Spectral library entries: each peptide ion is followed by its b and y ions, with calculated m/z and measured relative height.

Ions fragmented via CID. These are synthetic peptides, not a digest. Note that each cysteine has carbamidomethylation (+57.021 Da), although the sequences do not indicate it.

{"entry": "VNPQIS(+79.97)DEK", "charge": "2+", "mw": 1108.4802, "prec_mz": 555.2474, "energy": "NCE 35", "mass_to_charge": [214.12, 276.16, 400.17, 439.23, 448.69, 505.71, 671.26, 799.32, 834.34, 896.38], "y": [200, 30, 120, 20, 430, 1000, 40, 30, 20, 630], "ann": ["b(2)", "y(2)", "y(6)^2+", "b(4)", "y(7)^2+", "y(8)^2+", "y(5)", "y(6)", "b(7)", "y(7)"]}

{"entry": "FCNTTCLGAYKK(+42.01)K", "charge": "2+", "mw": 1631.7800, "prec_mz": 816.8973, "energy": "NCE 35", "mass_to_charge": [308.11, 317.22, 422.15, 445.31, 505.28, 523.20, 555.80, 606.33, 608.38, 624.24, 658.79, 663.35, 679.41, 736.44, 743.84, 784.28, 849.52, 897.36, 954.38, 1009.55, 1025.42, 1110.60, 1188.48, 1211.65, 1316.58, 1325.69, 1486.68], "y": [200, 320, 60, 190, 70, 90, 50, 140, 410, 40, 120, 470, 190, 1000, 520, 110, 450, 70, 20, 730, 90, 690, 100, 390, 70, 550, 220], "ann": ["b(2)", "y(2)", "b(3)", "y(3)", "y(8)^2+", "b(4)", "y(9)^2+", "y(10)^2+", "y(4)", "b(5)", "b(11)^2+", "y(11)^2+", "y(5)", "y(6)", "b(12)^2+", "b(6)", "y(7)", "b(7)", "b(8)", "y(8)", "b(9)", "y(9)", "b(10)", "y(10)", "b(11)", "y(11)", "b(12)"]}

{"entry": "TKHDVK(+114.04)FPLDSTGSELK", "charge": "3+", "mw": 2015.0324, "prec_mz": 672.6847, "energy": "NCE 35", "mass_to_charge": [230.15, 260.20, 367.21, 389.24, 412.22, 475.25, 476.27, 482.24, 485.76, 523.77, 533.29, 534.29, 581.30, 590.83, 597.31, 634.34, 648.34, 691.86, 718.38, 721.37, 742.38, 767.91, 770.89, 814.41, 823.44, 825.42, 836.40, 878.93, 893.95, 935.47, 949.48, 958.00, 970.51, 1046.54, 1067.56, 1180.65, 1193.60], "y": [80, 170, 30, 40, 80, 20, 70, 60, 690, 710, 90, 200, 230, 570, 340, 1000, 390, 100, 140, 280, 150, 130, 60, 50, 440, 140, 570, 270, 580, 100, 140, 60, 380, 580, 20, 20, 90], "ann": ["b(2)", "y(2)", "b(3)", "y(3)", "b(6)^2+", "y(9)^2+", "y(4)", "b(4)", "b(7)^2+", "y(10)^2+", "y(5)", "b(8)^2+", "b(5)", "b(9)^2+", "y(11)^2+", "y(6)", "b(10)^2+", "b(11)^2+", "y(12)^2+", "y(7)", "b(12)^2+", "y(13)^2+", "b(13)^2+", "b(14)^2+", "b(6)", "y(14)^2+", "y(8)", "b(15)^2+", "y(15)^2+", "b(16)^2+", "y(9)", "y(16)^2+", "b(7)", "y(10)", "b(8)", "b(9)", "y(11)"]}

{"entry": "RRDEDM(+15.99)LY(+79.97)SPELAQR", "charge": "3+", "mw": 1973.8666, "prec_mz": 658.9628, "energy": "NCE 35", "mass_to_charge": [187.61, 214.62, 244.15, 279.14, 303.18, 308.67, 313.21, 336.66, 357.20, 374.21, 410.17, 428.24, 466.72, 487.30, 522.23, 557.28, 588.23, 616.34, 631.75, 672.31, 680.27, 709.80, 713.39, 744.79, 774.33, 800.43, 801.34, 819.34, 831.84, 836.86, 900.88, 909.89, 932.43, 1043.46, 1156.54, 1175.46, 1262.49, 1303.58, 1418.60], "y": [10, 160, 40, 170, 50, 10, 50, 770, 190, 100, 300, 110, 250, 380, 130, 150, 880, 380, 1000, 160, 100, 60, 840, 260, 150, 680, 400, 60, 40, 90, 160, 100, 80, 240, 100, 10, 20, 130, 20], "ann": ["y(3)^2+", "b(3)^2+", "y(4)^2+", "b(4)^2+", "y(2)", "y(5)^2+", "b(2)", "b(5)^2+", "y(6)^2+", "y(3)", "b(6)^2+", "b(3)", "b(7)^2+", "y(4)", "y(8)^2+", "b(4)", "b(8)^2+", "y(5)", "b(9)^2+", "b(5)", "b(10)^2+", "y(11)^2+", "y(6)", "b(11)^2+", "y(12)^2+", "y(7)", "b(12)^2+", "b(6)", "y(13)^2+", "b(13)^2+", "b(14)^2+", "y(14)^2+", "b(7)", "y(8)", "y(9)", "b(8)", "b(9)", "y(10)", "y(11)"]}

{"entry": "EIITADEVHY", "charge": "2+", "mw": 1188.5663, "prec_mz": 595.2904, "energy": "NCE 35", "mass_to_charge": [182.08, 243.13, 319.14, 356.22, 418.21, 457.27, 474.23, 504.75, 528.30, 530.77, 547.25, 643.33, 662.28, 733.32, 772.37, 834.36, 871.44, 947.45, 1008.50], "y": [30, 500, 60, 160, 70, 110, 160, 270, 110, 70, 90, 60, 370, 400, 40, 850, 50, 1000, 80], "ann": ["y(1)", "b(2)", "y(2)", "b(3)", "y(3)", "b(4)", "y(8)^2+", "b(9)^2+", "b(5)", "y(9)^2+", "y(4)", "b(6)", "y(5)", "y(6)", "b(7)", "y(7)", "b(8)", "y(8)", "b(9)"]}

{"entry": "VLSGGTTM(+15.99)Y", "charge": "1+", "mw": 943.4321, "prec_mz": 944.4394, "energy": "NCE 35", "mass_to_charge": [329.12, 357.21, 414.23, 430.16, 515.28, 531.21, 588.23, 616.33, 645.25, 732.29, 763.37, 845.37], "y": [80, 20, 10, 120, 110, 80, 60, 100, 280, 1000, 430, 150], "ann": ["y(2)", "b(4)", "b(5)", "y(3)", "b(6)", "y(4)", "y(5)", "b(7)", "y(6)", "y(7)", "b(8)", "y(8)"]}

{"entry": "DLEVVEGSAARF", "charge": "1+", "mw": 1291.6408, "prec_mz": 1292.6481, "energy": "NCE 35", "mass_to_charge": [457.23, 608.32, 685.34, 737.36, 836.43, 935.49, 971.47, 1064.54, 1127.57, 1177.62], "y": [20, 240, 10, 20, 20, 280, 20, 30, 200, 1000], "ann": ["b(4)", "y(6)", "b(6)", "y(7)", "y(8)", "y(9)", "b(10)", "y(10)", "b(11)", "y(11)"]}

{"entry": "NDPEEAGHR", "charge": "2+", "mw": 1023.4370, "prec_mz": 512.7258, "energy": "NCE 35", "mass_to_charge": [175.12, 230.08, 369.20, 398.19, 440.24, 456.17, 569.28, 585.22, 656.25, 698.32, 713.27, 795.37, 850.33], "y": [40, 70, 40, 1000, 60, 70, 40, 20, 10, 20, 10, 180, 50], "ann": ["y(1)", "b(2)", "y(3)", "y(7)^2+", "y(4)", "b(4)", "y(5)", "b(5)", "b(6)", "y(6)", "b(7)", "y(7)", "b(8)"]}

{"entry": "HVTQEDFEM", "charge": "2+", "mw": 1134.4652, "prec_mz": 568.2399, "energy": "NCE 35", "mass_to_charge": [237.13, 279.10, 338.18, 355.66, 426.17, 429.19, 466.24, 493.71, 541.20, 595.28, 670.24, 710.31, 798.30, 857.38, 986.42], "y": [10, 150, 30, 30, 90, 150, 60, 730, 90, 130, 40, 230, 20, 550, 1000], "ann": ["b(2)", "y(2)", "b(3)", "b(6)^2+", "y(3)", "b(7)^2+", "b(4)", "b(8)^2+", "y(4)", "b(5)", "y(5)", "b(6)", "y(6)", "b(7)", "b(8)"]}